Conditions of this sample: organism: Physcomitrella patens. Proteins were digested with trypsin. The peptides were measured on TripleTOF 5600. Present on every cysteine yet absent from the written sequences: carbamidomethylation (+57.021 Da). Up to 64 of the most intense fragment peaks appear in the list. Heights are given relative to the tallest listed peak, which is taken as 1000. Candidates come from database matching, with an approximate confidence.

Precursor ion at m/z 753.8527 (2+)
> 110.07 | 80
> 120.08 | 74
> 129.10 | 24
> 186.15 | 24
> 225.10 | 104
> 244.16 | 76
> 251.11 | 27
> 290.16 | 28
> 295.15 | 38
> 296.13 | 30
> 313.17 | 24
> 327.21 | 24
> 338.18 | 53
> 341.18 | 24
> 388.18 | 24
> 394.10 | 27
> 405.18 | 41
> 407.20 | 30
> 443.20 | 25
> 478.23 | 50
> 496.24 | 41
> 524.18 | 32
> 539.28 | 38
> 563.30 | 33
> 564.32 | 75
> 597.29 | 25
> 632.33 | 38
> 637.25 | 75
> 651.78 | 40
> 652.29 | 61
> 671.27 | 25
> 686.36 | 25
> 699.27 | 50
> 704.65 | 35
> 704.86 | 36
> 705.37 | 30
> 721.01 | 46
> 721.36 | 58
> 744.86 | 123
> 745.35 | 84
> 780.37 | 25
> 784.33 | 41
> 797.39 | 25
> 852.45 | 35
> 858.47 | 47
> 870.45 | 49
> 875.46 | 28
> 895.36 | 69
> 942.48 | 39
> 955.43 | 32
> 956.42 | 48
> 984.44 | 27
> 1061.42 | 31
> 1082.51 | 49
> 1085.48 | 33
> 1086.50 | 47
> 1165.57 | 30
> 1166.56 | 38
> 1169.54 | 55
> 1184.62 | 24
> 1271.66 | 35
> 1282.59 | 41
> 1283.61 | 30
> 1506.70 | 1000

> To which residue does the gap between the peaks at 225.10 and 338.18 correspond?
The spacing of 113.08 matches leucine or isoleucine (L/I), whose residue mass is 113.08.

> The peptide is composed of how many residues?
The peptide is 13 residues long.

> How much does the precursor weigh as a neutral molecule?
It is 1505.691 Da, since (m/z − 1.00728) × 2 gives that value.

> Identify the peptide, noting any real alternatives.
HSISAVQFPDT(ph)PK - very high

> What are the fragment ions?
mz,ion
744.86,p-H2O++
225.10,b2
745.35,p-NH3++
110.07,imm H
244.16,y2
637.25,y5
120.08,imm F
895.36,y7-NH3
1169.54,y10
338.18,b3
870.45,b8
1082.51,b10
496.24,b5
784.33,y6
1282.59,y11
539.28,y5-H3PO4
704.86,p-H3PO4++
852.45,b8-H2O
1271.66,y12-H3PO4
1165.57,b11-H3PO4
407.20,b4-H2O
705.37,b7-H2O
394.10,internal PDT(ph)
686.36,y6-H3PO4
1184.62,y11-H3PO4
129.10,y1-H2O

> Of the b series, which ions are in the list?
b2, b3, b5, b8 and b10.